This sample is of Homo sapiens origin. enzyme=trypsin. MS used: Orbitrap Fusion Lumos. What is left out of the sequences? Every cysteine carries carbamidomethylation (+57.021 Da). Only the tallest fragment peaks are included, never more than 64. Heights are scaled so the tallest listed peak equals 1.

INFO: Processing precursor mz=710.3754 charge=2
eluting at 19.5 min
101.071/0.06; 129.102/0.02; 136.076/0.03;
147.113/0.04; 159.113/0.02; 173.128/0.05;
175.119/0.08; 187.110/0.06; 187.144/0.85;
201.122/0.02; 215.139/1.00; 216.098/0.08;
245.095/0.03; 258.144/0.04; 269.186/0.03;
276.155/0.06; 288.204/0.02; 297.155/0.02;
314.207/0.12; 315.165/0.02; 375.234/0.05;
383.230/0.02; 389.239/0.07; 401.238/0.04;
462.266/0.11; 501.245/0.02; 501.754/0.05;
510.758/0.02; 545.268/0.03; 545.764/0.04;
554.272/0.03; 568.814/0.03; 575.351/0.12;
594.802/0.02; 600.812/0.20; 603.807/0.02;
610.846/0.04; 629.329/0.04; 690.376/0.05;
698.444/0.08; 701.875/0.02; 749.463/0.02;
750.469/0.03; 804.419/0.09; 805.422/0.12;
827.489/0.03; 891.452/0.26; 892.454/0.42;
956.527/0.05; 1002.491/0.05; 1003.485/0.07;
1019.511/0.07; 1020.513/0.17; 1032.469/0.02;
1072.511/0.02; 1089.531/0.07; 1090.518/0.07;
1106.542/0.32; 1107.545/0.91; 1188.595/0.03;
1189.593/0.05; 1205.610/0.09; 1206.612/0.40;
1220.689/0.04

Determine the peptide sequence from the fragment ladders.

The neutral mass of the precursor (m/z 710.3754, 2+) is 1418.736 Da.

The y ladder begins at 19.018 (water plus a proton) and is read from the C-terminus:
y1 175.119: +156.101 = R
y2 288.204: +113.085 = L/I
y3 375.234: +87.030 = S
y4 462.266: +87.032 = S
y5 575.351: +113.085 = L/I
y6 690.376: +115.025 = D
y7 804.419: +114.043 = N
y8 891.452: +87.033 = S
y9 1019.511: +128.059 = Q
y10 1106.542: +87.031 = S
y11 1205.610: +99.068 = V
Interval from the last y ion to the full peptide (MH+): 214.13 = a gap that may be L/I + T (this step gives no order)

b ions: N-terminus first, starting mass one proton (1.007):
b2 215.139: +214.132 = a gap that may be L/I + T (this step gives no order)
b3 314.207: +99.068 = V
b4 401.238: +87.031 = S

Reading, N- to C-terminus: (214.132 Da)VSQSNDLSSLR (unresolved stretches are given as masses). L is written for L/I.

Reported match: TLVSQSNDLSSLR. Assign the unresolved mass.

The gap of 214.132 is TL, calculated 214.132.
The whole peptide comes to 1418.737 Da, against 1418.736 measured.

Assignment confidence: high, 99%
Fragment matches:
Imm-Q: 101.07
int(LS-CO): 173.13
y1: 175.12
a2: 187.14
int(LS): 201.12
b2: 215.14
int(SQ): 216.10
y2: 288.20
int(VSQ-H2O): 297.16
b3: 314.21
int(VSQ): 315.17
y3: 375.23
b4-H2O: 383.23
b4: 401.24
y4: 462.27
y5: 575.35
y6: 690.38
y7: 804.42
y8: 891.45
y9-NH3: 1002.49
y9: 1019.51
y10: 1106.54
y11: 1205.61